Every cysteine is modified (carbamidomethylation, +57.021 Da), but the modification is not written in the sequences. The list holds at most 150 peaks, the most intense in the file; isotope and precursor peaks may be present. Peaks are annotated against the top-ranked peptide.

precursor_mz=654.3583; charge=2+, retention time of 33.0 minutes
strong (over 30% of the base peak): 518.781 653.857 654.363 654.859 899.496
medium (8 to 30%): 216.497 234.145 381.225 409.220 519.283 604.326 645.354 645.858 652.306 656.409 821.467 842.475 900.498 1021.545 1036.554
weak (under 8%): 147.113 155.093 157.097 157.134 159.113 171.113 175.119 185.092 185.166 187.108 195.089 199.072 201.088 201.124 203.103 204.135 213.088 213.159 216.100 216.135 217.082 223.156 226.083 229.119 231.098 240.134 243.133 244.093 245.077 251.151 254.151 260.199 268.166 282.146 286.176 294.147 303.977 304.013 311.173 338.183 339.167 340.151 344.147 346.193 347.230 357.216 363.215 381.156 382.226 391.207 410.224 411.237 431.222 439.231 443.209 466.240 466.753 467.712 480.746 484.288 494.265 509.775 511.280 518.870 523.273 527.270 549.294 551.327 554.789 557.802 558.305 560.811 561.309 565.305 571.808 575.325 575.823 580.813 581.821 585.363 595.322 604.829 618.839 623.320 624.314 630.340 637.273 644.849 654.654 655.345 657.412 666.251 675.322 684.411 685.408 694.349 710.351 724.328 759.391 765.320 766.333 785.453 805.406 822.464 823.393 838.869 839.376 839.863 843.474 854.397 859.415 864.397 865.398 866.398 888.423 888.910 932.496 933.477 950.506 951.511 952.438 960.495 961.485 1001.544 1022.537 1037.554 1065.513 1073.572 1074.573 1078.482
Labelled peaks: 175.12 = y1 +R; 656.41 = y6; 785.45 = y7 +E; 842.48 = y8 +G; 899.50 = y9 +G; 1036.55 = y10 +H; 518.78 = y10²⁺; 575.33 = y11²⁺ +L; 618.84 = y12²⁺ +S; 409.22 = b4; 466.24 = b5 +G; 652.31 = b7 +GE; 509.78 = y10-H2O²⁺; 254.15 = b3-H2O; 391.21 = b4-H2O; 381.23 = a4; 624.31 = a7; 645.35 = p-H2O²⁺; 226.08 = internal GGE-H2O; 244.09 = internal GGE; 268.17 = internal ATI-H2O; 286.18 = internal ATI; 338.18 = internal SLH; 382.23 = a4 M+1; 410.22 = b4 M+1; 519.28 = y10²⁺ M+1; 575.82 = y11²⁺ M+1; 645.86 = p-H2O²⁺ M+1; 657.41 = y6 M+1; 843.47 = y8 M+1; 900.50 = y9 M+1; 1037.55 = y10 M+1
Proposed peptide: ASLHGGEPATIVR
Confidence in the match: 99%
PTMs: none
Molecular formula: C56H94N18O18
Explained intensity: 36%
From protein: Nidogen-1 (NID1, A6QNS6)
Residues: 999-1011
Taxon: Bos taurus
Precursor neutral mass: 1306.702 Da

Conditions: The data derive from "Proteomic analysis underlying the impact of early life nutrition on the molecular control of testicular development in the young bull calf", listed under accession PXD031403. The specimen is from Bos taurus. Experimental condition: material: testes parenchyma. Digestion was done with trypsin. Spectra from Q Exactive, fragmentation method HCD.